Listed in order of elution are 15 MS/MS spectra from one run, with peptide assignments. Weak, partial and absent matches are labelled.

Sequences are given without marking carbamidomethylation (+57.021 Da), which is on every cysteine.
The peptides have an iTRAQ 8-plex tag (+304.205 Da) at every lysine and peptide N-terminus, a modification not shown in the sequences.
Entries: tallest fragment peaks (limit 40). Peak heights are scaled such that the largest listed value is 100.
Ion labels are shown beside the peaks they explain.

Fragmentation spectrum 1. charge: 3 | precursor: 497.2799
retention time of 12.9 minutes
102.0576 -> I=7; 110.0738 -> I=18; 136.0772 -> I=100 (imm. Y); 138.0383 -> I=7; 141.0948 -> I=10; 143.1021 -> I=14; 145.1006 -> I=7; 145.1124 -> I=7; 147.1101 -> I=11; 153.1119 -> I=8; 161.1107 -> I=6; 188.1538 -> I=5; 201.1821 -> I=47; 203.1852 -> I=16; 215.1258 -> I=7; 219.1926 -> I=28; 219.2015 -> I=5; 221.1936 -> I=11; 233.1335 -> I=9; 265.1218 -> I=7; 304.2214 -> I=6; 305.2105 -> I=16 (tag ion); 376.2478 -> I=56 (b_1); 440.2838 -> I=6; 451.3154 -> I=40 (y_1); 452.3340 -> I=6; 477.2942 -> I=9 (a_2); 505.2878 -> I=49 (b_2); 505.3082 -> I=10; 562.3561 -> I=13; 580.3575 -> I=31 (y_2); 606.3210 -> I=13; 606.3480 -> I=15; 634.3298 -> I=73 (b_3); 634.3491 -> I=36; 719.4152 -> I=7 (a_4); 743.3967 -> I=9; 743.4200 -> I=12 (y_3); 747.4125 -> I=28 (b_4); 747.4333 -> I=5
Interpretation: AEELYEK, probability 90%

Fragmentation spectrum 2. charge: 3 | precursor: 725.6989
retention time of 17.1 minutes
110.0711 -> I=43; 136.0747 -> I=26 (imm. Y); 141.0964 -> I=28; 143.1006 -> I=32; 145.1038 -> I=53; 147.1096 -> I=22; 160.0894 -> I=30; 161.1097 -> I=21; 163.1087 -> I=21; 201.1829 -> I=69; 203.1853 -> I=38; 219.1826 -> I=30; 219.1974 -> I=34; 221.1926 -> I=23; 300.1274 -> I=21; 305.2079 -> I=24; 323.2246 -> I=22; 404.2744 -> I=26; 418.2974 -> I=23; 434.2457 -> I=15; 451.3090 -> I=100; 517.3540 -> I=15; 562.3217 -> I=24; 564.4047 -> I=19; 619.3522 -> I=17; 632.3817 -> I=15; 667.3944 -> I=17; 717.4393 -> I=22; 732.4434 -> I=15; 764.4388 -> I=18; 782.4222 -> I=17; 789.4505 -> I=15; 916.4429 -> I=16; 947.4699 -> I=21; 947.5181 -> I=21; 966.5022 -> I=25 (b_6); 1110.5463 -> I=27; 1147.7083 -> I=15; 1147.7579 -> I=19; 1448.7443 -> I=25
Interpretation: EANAYLNEEVDDGK, probability 55% / RGNYNCGRCGQPK, probability 10%
Different peptides fit this precursor.

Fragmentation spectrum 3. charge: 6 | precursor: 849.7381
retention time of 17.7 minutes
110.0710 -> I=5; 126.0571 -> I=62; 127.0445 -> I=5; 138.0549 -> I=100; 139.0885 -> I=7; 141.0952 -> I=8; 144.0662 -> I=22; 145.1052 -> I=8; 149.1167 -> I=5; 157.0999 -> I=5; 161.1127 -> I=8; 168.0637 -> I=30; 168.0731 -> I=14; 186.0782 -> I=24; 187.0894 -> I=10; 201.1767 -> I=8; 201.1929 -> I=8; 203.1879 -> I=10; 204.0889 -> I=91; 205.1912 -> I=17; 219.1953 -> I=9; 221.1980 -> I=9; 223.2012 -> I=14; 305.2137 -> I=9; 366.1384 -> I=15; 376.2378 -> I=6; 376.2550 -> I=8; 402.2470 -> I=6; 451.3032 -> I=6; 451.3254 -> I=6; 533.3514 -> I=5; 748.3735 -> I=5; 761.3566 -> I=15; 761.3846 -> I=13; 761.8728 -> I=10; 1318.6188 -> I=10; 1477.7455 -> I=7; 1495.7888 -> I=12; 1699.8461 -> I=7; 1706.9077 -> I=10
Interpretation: unknown

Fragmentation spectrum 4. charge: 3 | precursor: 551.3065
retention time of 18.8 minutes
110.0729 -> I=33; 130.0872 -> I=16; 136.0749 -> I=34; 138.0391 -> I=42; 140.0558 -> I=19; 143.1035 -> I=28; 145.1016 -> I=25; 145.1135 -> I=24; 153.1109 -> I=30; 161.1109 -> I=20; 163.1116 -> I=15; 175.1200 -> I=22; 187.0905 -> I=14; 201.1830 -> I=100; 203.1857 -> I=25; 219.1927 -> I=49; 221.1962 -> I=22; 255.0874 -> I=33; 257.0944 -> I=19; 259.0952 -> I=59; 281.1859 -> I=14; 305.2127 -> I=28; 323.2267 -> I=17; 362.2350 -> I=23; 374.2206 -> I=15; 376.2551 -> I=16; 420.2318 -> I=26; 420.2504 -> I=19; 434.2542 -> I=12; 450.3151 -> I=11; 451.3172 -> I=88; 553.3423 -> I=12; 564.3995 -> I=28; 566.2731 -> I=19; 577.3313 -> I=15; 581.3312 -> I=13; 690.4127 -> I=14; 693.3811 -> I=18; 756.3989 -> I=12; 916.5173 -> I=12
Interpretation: unknown

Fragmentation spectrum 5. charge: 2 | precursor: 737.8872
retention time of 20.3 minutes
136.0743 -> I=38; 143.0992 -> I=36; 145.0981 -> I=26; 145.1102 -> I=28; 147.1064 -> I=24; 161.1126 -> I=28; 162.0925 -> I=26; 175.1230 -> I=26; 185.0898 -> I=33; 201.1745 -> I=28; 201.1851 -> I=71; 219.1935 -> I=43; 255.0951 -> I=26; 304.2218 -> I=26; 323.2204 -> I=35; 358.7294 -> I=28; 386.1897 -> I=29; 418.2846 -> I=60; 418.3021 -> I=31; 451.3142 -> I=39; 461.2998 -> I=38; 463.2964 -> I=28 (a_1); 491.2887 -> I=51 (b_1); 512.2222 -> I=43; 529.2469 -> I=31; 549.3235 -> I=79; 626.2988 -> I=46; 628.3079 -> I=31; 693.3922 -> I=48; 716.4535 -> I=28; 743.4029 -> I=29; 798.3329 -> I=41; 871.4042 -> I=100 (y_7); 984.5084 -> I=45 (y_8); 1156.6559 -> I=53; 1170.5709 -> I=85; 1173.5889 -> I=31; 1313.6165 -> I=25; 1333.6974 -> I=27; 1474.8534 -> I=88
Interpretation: WLPHGFEER, probability 35%

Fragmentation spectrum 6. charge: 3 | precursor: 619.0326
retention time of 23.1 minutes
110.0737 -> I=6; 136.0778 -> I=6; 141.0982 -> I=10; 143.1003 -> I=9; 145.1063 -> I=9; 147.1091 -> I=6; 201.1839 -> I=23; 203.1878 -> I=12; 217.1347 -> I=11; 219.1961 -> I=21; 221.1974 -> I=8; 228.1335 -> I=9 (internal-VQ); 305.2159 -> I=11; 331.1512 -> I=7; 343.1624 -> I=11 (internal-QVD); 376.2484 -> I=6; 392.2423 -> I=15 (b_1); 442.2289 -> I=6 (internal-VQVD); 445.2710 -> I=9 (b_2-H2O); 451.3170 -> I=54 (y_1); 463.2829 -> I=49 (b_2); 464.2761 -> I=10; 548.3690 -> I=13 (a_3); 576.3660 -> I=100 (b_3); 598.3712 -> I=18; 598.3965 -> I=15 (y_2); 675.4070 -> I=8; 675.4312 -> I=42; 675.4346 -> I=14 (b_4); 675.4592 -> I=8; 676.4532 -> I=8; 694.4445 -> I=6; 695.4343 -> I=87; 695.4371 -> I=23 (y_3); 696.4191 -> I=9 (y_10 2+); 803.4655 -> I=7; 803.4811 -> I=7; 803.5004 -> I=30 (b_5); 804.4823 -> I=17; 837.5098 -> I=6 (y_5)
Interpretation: SAIVQVDAAPFK with an M+1 precursor, probability 90%

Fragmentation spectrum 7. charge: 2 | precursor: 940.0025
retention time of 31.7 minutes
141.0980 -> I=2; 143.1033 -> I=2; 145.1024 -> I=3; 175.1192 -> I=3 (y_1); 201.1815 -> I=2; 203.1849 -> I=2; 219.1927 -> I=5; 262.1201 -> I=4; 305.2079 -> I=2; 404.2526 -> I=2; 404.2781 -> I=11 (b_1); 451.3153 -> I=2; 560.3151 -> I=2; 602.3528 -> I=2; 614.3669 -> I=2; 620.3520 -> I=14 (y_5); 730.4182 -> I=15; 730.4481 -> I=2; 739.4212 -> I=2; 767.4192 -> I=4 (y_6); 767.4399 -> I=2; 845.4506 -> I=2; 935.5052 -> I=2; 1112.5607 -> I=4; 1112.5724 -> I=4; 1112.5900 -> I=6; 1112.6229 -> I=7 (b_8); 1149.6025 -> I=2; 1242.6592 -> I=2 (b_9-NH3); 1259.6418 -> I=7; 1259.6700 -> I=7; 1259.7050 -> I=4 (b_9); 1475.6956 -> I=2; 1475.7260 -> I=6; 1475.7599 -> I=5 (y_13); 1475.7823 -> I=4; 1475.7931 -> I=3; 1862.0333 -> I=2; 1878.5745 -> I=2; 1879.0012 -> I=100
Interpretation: VVNEPATPFSTRTR, probability 40%

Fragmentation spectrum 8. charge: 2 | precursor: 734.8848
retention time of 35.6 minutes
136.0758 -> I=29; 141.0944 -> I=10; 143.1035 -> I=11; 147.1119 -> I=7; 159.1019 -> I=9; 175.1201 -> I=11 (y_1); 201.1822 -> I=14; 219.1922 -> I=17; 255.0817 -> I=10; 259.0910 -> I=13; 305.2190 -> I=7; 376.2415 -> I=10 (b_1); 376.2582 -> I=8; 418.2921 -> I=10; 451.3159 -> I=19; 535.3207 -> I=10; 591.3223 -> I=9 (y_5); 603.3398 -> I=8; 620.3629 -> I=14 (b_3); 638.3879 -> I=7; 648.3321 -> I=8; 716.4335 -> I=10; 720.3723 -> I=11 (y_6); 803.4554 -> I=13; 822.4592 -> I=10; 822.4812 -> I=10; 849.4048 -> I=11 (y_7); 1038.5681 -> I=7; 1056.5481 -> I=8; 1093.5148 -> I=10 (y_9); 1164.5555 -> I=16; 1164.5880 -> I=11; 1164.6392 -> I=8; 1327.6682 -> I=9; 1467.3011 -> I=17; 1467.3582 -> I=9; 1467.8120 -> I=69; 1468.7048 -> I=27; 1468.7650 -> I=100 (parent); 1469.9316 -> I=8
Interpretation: ALMEEIATMR, probability 85%

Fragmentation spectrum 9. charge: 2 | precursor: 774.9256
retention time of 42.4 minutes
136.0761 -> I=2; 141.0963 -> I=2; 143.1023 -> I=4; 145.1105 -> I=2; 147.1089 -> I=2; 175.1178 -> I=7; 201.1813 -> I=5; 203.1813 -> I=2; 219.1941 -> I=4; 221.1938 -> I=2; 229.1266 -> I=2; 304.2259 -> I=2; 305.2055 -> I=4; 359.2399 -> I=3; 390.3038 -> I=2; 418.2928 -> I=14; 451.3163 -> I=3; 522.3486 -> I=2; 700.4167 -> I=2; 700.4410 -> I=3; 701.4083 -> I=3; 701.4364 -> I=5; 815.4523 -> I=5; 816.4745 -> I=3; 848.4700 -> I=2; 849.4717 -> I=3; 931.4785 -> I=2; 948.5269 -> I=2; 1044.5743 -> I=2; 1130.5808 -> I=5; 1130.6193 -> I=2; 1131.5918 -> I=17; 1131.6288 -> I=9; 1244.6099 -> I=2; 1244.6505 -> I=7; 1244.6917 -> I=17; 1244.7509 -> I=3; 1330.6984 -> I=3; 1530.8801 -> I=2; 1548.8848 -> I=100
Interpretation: unknown

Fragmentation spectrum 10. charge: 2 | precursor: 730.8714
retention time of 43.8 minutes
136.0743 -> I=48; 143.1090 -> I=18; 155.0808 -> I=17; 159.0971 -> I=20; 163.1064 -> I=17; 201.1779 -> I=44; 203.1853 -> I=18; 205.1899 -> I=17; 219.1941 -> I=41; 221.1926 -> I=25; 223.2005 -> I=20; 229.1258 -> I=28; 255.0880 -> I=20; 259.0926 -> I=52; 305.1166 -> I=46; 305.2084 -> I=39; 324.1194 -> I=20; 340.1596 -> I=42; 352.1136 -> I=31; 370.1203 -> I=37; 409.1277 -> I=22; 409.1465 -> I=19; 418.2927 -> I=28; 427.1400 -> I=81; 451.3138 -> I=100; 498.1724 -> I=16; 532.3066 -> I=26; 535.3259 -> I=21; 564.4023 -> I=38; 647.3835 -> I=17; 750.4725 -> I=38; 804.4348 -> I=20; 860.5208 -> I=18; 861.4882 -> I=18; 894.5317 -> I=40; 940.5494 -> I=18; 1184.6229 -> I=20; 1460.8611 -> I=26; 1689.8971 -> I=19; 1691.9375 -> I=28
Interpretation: no reliable match

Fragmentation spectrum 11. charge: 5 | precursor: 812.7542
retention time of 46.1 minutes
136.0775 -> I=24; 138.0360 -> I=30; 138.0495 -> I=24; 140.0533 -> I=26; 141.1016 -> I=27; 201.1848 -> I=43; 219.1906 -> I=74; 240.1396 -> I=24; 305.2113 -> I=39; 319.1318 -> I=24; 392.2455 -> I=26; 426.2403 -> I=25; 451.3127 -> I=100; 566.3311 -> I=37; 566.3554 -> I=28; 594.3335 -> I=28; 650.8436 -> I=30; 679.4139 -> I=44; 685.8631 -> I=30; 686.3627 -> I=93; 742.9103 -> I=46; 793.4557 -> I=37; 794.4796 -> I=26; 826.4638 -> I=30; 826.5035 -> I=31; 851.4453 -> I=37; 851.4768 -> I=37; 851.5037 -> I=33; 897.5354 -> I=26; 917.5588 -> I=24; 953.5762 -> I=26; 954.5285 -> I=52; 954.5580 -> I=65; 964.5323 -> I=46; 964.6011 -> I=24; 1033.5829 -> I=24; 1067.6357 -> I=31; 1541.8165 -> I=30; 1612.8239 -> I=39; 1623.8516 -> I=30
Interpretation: unknown

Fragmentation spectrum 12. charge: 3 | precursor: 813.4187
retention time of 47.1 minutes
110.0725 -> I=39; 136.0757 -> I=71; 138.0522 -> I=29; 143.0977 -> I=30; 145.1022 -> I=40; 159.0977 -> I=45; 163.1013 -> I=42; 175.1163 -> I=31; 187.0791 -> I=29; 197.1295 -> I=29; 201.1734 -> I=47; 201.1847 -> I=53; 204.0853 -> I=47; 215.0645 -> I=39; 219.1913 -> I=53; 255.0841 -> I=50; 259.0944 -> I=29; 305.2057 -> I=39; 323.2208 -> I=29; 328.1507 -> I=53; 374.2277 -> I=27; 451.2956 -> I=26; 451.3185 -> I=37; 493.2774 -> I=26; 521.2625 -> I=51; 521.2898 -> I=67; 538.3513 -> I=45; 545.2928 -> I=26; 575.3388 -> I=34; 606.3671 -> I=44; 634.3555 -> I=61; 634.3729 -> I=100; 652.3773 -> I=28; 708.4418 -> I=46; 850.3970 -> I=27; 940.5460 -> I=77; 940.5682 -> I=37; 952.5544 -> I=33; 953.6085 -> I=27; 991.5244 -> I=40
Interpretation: no reliable match

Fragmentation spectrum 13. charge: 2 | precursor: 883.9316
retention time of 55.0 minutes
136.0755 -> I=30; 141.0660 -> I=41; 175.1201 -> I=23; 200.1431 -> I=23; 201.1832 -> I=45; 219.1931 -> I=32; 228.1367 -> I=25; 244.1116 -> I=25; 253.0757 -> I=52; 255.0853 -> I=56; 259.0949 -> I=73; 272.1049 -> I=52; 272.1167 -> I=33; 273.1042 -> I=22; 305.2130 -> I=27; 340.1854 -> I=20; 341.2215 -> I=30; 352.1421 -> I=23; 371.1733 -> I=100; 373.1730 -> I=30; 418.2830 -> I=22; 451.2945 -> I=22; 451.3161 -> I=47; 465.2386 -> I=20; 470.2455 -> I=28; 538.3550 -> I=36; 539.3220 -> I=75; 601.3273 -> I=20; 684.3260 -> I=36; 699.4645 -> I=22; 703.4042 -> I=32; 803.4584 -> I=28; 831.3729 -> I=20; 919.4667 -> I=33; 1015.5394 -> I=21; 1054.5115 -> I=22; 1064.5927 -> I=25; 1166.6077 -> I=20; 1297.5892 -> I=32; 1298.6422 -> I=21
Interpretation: unknown

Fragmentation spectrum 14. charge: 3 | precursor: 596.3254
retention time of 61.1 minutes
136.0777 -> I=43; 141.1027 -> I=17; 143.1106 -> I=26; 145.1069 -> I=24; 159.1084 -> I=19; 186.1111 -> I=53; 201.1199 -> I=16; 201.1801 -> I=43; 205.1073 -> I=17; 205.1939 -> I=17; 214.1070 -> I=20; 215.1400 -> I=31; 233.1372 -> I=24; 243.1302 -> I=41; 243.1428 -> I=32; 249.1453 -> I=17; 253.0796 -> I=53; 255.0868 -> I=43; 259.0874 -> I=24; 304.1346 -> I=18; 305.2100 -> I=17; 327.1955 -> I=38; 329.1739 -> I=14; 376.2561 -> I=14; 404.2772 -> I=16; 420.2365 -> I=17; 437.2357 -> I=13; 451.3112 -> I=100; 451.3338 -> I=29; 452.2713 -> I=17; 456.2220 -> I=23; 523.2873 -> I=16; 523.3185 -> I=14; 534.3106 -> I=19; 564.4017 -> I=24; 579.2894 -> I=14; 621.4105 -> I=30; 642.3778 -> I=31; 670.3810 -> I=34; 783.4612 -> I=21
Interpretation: unknown

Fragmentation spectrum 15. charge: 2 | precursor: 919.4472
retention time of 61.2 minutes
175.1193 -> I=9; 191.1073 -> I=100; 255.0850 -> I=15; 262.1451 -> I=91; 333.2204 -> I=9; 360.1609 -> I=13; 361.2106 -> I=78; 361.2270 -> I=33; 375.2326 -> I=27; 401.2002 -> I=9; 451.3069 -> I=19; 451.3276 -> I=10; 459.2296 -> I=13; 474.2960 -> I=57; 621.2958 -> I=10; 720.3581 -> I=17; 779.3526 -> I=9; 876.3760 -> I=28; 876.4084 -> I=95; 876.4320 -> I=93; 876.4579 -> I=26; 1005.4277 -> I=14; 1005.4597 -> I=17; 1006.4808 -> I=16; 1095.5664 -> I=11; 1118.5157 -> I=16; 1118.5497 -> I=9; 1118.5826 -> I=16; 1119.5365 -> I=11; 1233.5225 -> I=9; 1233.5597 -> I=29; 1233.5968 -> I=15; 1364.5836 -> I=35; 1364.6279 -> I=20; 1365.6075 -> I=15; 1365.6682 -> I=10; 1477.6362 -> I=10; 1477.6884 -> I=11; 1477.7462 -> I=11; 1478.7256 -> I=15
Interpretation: unidentified

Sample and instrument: Sample origin: Arachis hypogaea. The sample: run type: fraction series; material: shell; extract: high-pH reversed-phase peptide fraction; itraq channels: mixed treatment conditions. Enzyme: trypsin. Instrument: TripleTOF 5600.